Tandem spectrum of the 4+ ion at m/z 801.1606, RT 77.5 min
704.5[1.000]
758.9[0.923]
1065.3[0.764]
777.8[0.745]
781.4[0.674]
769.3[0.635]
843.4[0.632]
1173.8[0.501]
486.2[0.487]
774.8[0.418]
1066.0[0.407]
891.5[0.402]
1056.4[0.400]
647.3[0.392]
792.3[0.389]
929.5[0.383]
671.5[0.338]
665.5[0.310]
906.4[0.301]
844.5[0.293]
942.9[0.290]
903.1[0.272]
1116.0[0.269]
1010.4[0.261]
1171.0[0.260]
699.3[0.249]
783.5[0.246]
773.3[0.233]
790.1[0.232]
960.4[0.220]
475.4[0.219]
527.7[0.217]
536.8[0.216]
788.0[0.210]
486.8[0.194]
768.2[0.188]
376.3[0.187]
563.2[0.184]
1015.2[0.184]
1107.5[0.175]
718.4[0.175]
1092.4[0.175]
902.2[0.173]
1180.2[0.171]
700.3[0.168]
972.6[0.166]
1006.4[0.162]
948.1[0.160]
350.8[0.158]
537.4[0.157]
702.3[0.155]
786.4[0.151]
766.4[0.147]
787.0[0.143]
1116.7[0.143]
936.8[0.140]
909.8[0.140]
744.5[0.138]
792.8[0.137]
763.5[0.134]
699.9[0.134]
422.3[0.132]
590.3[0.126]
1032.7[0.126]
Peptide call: (tmt)-MAMHGVDTPIDYLN(deam)SHGTSTPVGDVK(tmt) (45%); (tmt)-MAMHGVDTPIDYLNSHGTSTPVGDVK(tmt) with an M+1 precursor (15%)
Either deamidation, or the instrument picked a heavier isotope.
Precursor neutral mass: 3200.613 Da
What each peak is for the leading candidate:
704.5[1.000] (?)
758.9[0.923] (?)
1065.3[0.764] (y18 2+)
777.8[0.745] (?)
781.4[0.674] (?)
769.3[0.635] (?)
843.4[0.632] (y6)
1173.8[0.501] (y20 2+)
486.2[0.487] (b7 2+)
774.8[0.418] (?)
1066.0[0.407] (?)
891.5[0.402] (?)
1056.4[0.400] (?)
647.3[0.392] (y4)
792.3[0.389] (?)
929.5[0.383] (?)
671.5[0.338] (?)
665.5[0.310] (?)
906.4[0.301] (?)
844.5[0.293] (y6 isotope)
942.9[0.290] (?)
903.1[0.272] (y15 2+)
1116.0[0.269] (y19 2+)
1010.4[0.261] (?)
1171.0[0.260] (?)
699.3[0.249] (b11 2+)
783.5[0.246] (?)
773.3[0.233] (?)
790.1[0.232] (?)
960.4[0.220] (y16 2+)
475.4[0.219] (y2)
527.7[0.217] (?)
536.8[0.216] (b8 2+)
788.0[0.210] (?)
486.8[0.194] (?)
768.2[0.188] (?)
376.3[0.187] (y1)
563.2[0.184] (b3)
1015.2[0.184] (?)
1107.5[0.175] (?)
718.4[0.175] (?)
1092.4[0.175] (?)
902.2[0.173] (?)
1180.2[0.171] (b20 2+)
700.3[0.168] (?)
972.6[0.166] (?)
1006.4[0.162] (?)
948.1[0.160] (y25 3+)
350.8[0.158] (b4 2+)
537.4[0.157] (?)
702.3[0.155] (?)
786.4[0.151] (?)
766.4[0.147] (?)
787.0[0.143] (?)
1116.7[0.143] (?)
936.8[0.140] (?)
909.8[0.140] (?)
744.5[0.138] (?)
792.8[0.137] (?)
763.5[0.134] (?)
699.9[0.134] (?)
422.3[0.132] (y6 2+)
590.3[0.126] (y3)
1032.7[0.126] (?)

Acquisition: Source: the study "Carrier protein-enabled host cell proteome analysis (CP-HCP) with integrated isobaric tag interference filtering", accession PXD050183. Sample: Escherichia coli. Recorded for this sample: strain: DH5-alpha; material: cell lysate digest; medium: LB broth. The protease used was trypsin. Spectra were recorded on Orbitrap Fusion using CID fragmentation. Fragments were measured at unit resolution, so match them within 0.5 m/z.